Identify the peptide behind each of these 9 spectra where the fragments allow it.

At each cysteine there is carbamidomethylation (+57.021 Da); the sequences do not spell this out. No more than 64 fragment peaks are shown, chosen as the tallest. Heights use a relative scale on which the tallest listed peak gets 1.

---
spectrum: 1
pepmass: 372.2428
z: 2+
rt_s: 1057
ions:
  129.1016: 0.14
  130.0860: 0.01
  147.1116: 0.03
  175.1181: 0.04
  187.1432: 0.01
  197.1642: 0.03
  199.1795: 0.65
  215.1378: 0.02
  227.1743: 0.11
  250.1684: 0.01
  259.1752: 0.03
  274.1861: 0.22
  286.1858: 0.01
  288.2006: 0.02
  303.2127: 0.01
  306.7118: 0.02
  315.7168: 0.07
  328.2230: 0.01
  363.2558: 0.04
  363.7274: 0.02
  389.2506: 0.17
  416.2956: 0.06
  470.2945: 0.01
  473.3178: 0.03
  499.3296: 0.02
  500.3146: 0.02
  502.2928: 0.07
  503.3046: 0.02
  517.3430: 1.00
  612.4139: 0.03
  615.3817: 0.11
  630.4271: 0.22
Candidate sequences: unassigned

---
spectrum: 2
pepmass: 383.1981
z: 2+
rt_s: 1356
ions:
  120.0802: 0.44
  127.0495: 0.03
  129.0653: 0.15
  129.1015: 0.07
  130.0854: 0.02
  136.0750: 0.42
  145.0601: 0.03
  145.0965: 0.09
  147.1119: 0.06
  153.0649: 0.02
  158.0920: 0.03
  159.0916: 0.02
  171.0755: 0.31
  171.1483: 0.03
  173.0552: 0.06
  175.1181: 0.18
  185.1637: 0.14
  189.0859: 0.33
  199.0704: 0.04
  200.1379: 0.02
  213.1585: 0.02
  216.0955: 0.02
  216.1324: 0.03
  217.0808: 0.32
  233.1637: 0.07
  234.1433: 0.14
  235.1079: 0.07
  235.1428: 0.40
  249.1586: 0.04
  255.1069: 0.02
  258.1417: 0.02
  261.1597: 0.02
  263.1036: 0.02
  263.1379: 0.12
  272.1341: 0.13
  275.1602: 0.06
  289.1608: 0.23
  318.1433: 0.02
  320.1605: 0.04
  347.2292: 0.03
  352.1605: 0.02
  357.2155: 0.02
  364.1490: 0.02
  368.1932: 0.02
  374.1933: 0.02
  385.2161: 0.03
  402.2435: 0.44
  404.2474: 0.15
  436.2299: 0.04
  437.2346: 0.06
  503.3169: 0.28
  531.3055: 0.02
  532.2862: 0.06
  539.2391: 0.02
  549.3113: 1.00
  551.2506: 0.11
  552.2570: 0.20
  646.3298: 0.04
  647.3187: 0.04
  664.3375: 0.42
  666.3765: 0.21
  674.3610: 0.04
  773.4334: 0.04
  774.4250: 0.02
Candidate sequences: unknown

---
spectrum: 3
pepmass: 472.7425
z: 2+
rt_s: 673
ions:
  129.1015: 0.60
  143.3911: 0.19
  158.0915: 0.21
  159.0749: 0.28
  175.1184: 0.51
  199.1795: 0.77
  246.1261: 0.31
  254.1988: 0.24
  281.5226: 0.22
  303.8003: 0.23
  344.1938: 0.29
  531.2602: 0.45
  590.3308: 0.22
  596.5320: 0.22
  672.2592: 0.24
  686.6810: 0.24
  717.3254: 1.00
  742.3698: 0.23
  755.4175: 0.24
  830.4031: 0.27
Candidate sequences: none found

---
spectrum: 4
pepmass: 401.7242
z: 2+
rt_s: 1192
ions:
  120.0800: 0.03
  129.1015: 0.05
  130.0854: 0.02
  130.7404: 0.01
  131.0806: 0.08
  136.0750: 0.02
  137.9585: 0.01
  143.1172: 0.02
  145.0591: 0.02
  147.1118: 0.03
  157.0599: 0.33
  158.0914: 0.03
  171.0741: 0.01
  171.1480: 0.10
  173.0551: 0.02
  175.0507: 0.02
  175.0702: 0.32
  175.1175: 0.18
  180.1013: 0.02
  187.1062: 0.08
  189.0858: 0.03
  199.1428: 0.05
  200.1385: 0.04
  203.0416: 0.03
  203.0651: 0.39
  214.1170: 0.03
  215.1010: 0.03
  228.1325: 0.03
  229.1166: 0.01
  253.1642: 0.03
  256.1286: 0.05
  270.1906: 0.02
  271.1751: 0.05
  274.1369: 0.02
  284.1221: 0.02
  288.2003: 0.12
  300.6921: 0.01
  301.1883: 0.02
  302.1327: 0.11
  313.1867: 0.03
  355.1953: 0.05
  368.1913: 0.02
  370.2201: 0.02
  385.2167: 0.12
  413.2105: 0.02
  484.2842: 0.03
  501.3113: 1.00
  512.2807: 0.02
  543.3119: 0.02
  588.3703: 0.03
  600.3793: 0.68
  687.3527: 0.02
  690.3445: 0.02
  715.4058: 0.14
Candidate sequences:
  SDVVNIR (likely)
Marked peaks: 158.0914 y1-NH3; 171.1480 int. VV-CO; 175.0702 a2; 175.1175 y1; 187.1062 int. DV-CO; 199.1428 int. VV; 200.1385 int. NI-CO; 203.0651 b2; 214.1170 int. VN; 215.1010 int. DV; 228.1325 int. NI; 270.1906 y2-H2O; 271.1751 y2-NH3; 274.1369 a3; 284.1221 b3-H2O; 288.2003 y2; 300.6921 y5 2+; 302.1327 b3; 313.1867 int. VVN; 385.2167 y3-NH3; 484.2842 y4-NH3; 501.3113 y4; 600.3793 y5; 715.4058 y6

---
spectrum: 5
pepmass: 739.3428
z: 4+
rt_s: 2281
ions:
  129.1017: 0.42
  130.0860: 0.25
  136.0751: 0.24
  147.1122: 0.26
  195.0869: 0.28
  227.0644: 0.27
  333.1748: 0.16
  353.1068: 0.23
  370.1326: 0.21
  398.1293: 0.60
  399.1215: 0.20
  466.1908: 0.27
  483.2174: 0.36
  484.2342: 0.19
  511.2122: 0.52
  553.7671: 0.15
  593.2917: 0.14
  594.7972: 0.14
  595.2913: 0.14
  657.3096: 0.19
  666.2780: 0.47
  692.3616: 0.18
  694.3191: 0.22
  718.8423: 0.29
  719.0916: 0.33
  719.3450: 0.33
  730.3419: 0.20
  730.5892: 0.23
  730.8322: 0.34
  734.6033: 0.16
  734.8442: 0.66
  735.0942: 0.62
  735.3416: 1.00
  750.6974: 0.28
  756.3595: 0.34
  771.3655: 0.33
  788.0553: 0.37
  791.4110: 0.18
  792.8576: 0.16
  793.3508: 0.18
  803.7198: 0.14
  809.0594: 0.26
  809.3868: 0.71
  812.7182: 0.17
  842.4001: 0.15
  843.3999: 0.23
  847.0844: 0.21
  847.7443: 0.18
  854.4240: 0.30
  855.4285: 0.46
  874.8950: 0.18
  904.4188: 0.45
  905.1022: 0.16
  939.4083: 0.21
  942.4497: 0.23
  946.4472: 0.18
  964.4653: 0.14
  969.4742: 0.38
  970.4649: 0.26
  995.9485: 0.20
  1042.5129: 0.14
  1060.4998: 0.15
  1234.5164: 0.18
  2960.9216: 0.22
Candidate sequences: unassigned

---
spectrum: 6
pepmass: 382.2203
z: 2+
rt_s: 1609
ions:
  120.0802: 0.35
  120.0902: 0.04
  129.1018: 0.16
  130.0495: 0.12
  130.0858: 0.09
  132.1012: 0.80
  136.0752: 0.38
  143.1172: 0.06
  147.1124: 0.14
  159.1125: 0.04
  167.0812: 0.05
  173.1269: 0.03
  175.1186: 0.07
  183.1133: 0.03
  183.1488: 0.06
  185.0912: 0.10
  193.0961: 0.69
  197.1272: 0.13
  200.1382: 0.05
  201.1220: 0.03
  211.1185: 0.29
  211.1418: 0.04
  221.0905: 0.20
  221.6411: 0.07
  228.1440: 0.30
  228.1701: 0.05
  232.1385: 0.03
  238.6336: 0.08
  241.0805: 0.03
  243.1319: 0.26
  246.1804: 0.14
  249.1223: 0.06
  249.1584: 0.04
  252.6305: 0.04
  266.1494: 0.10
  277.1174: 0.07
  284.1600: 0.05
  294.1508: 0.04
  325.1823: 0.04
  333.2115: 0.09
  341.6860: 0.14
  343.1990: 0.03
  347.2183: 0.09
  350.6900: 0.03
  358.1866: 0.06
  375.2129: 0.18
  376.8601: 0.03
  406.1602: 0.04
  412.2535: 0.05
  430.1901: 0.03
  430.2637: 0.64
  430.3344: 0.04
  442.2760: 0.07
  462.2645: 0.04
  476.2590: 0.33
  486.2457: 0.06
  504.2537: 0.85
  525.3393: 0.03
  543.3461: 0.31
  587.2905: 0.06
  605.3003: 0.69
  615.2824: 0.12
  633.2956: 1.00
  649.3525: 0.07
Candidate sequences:
  GYIPSVK (probable)
Formula: C36H58N8O10
Error: -2.0 ppm
Cleavages seen: 5 of 6
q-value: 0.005
Marked peaks: 129.1018 y1-H2O; 130.0858 y1-NH3; 136.0752 immonium Y; 147.1124 y1; 193.0961 a2; 221.0905 b2; 228.1701 y2-H2O; 246.1804 y2; 266.1494 int. PSV-H2O; 284.1600 int. PSV; 333.2115 y3; 412.2535 y4-H2O; 430.2637 y4; 525.3393 y5-H2O; 543.3461 y5

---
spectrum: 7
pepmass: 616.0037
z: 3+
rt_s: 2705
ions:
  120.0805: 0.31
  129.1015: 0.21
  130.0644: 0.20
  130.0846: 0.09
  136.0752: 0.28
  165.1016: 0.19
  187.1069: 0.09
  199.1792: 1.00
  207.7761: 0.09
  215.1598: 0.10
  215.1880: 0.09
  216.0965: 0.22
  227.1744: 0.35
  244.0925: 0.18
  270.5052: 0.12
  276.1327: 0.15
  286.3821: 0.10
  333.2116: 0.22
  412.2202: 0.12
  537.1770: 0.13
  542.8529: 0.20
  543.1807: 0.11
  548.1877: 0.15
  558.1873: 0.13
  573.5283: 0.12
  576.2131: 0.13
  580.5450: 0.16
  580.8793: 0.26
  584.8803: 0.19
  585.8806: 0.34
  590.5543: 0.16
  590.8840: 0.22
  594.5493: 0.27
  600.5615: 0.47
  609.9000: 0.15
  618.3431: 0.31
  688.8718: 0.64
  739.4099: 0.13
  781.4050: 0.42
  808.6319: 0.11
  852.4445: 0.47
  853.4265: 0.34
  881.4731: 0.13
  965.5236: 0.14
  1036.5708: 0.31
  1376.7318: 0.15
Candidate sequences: none found

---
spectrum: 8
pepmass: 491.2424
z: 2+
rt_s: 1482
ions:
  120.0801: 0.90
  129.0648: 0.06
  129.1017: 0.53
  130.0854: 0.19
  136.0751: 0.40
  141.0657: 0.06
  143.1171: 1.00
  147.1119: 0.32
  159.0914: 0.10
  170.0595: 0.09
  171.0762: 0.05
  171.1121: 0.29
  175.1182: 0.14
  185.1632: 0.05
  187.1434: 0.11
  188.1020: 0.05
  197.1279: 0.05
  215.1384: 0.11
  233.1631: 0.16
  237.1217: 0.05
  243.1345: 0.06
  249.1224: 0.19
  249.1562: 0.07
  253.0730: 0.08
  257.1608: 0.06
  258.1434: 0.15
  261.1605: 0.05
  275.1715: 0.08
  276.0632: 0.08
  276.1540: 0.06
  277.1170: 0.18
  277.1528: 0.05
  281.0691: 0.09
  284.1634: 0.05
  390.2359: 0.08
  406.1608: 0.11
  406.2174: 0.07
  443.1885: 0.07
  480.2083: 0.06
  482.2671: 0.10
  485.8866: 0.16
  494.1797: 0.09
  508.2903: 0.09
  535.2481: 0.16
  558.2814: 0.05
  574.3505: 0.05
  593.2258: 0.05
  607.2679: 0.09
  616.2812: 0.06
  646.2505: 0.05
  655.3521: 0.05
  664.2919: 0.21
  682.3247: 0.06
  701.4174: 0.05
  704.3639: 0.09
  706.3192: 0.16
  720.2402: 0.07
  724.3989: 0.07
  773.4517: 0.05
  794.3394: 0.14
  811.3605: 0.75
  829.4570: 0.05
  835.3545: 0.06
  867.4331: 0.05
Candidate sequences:
  AVFEEMQK (probable)
Formula: C43H68N10O14S
Error: +6.6 ppm
Cleavages seen: 6 of 7
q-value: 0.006
Marked peaks: 120.0801 immonium F; 129.1017 y1-H2O; 130.0854 y1-NH3; 143.1171 a2; 147.1119 y1; 171.1121 b2; 249.1224 int. FE-CO; 257.1608 y2-H2O; 258.1434 y2-NH3; 275.1715 y2; 277.1170 int. FE; 406.1608 int. FEE; 406.2174 y3; 535.2481 y4; 664.2919 y5; 794.3394 y6-NH3; 811.3605 y6; 835.3545 b7

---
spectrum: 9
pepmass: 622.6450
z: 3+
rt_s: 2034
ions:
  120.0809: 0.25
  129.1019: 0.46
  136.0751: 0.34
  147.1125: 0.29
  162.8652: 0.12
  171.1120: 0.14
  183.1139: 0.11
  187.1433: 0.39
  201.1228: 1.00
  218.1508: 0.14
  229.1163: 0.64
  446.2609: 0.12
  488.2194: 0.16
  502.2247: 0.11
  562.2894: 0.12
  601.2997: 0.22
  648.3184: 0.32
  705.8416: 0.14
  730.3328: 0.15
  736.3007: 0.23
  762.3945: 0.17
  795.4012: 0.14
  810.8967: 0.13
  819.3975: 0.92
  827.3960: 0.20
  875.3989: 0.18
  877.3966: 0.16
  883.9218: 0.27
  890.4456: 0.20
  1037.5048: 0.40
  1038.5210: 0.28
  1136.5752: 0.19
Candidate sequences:
  VESNDGKVFEISDEAVK (confident)
Formula: C80H128N20O31
Error: +4.1 ppm
Cleavages seen: 8 of 16
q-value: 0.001
Marked peaks: 120.0809 immonium F; 129.1019 y1-H2O; 147.1125 y1; 171.1120 int. AV; 201.1228 a2; 229.1163 b2; 446.2609 y4; 601.2997 b11-NH3 2+; 648.3184 y6; 730.3328 b7; 810.8967 y15-NH3 2+; 819.3975 y15 2+; 875.3989 y16-NH3 2+; 883.9218 y16 2+; 890.4456 y8; 1037.5048 y9; 1136.5752 y10

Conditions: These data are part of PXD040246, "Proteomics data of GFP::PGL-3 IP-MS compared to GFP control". Source organism: Caenorhabditis elegans. Experimental condition: material: embryos; treatment: heat stress (26 °C); extract: GFP-Trap immunoprecipitation. Protein cleavage by trypsin. Acquisition details: instrument Orbitrap Exploris 480, fragmentation HCD.